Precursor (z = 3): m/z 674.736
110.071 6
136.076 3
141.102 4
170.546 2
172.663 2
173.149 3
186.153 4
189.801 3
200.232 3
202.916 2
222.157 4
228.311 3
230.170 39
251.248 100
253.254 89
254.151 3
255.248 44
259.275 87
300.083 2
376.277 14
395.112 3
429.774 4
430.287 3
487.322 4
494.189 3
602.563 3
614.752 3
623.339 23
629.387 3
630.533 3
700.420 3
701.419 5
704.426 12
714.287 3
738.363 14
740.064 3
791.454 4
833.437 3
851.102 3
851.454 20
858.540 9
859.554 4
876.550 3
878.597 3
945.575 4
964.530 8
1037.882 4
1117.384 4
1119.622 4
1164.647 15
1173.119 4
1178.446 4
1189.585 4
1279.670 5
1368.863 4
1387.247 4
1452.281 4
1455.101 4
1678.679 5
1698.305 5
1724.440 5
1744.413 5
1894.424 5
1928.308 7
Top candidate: [TMT6plex]-GK[TMT6plex]VN[Deamidated]SIILDSC[Carbamidomethyl]K[TMT6plex]
How sure: 0.99
Other candidates: -
Formula: C80[13C]12H159N18[15N]3O26S
Monoisotopic mass: 2021.1799 Da
Explained intensity: 24%
Bonds covered: 8 of 11
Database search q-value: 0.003
Organism: Mytilus galloprovincialis
Neutral mass: 2021.186 Da
Residues the ladder does not order: G1-V3, S10-C11
Marked peaks: 230.170 (tag ion); 376.277 (y1); 429.774 (b4++); 623.339 (y3); 700.420 (b9++); 738.363 (y4); 833.437 (y5-H2O); 851.454 (y5); 858.540 (b4); 945.575 (b5); 964.530 (y6); 1164.647 (y8); 1279.670 (y9)

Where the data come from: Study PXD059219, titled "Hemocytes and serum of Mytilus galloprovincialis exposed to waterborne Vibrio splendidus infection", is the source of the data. The analysed material came from Mytilus galloprovincialis. Experimental condition: run type: fraction series; material: hemocytes; tmt mix: 5 control and 5 Vibrio splendidus infected pools; fraction: high pH fraction 6. The proteins were cleaved with trypsin. The measurements were made on LTQ Orbitrap Elite.